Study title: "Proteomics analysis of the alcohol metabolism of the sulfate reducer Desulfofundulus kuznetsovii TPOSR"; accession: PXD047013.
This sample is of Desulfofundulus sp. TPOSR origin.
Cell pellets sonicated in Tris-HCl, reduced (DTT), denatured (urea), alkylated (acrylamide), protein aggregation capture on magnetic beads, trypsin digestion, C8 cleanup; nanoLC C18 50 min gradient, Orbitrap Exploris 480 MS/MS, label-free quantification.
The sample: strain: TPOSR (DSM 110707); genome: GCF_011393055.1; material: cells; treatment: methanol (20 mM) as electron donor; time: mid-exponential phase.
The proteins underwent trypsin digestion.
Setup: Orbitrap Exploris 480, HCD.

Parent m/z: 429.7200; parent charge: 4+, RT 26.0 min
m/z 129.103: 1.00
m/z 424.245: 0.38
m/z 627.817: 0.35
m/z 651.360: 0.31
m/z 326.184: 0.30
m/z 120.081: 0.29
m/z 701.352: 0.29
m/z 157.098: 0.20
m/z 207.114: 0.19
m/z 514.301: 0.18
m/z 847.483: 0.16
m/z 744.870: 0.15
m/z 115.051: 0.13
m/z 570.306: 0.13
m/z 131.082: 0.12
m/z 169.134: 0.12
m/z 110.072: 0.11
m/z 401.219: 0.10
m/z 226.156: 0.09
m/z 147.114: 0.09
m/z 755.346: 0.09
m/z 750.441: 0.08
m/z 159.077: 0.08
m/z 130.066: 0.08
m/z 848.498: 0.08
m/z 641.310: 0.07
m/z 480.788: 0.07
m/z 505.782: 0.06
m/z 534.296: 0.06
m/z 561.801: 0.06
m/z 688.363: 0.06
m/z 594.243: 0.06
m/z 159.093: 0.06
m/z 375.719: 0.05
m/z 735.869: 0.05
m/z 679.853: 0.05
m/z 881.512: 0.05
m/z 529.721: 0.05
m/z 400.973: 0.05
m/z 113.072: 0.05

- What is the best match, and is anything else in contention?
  {"GVASFDEEAHRWALK": "near certain"}

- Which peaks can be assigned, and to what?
  m/z 110.072: imm. H
m/z 120.081: imm. F
m/z 129.103: a2
m/z 131.082: int(AS-CO)
m/z 147.114: y1
m/z 157.098: b2
m/z 159.077: int(AS)
m/z 159.093: imm. W
m/z 505.782: y8 2+
m/z 570.306: y9 2+
m/z 627.817: y10 2+
m/z 701.352: y11 2+
m/z 735.869: y12-H2O 2+
m/z 744.870: y12 2+
m/z 881.512: y7

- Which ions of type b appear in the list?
  b2.

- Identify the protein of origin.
  Nicotinamidase/pyrazinamidase (SAMN02745219_00961, A0A1M6DL03, Desulfofundulus thermosubterraneus), residues 152 to 166.

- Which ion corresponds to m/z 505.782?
  That peak, m/z 505.782, is y8 2+: the last 8 residues (EAHRWALK), charge 2+.

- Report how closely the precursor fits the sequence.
  Computed m/z 429.7180, giving +4.8 ppm error.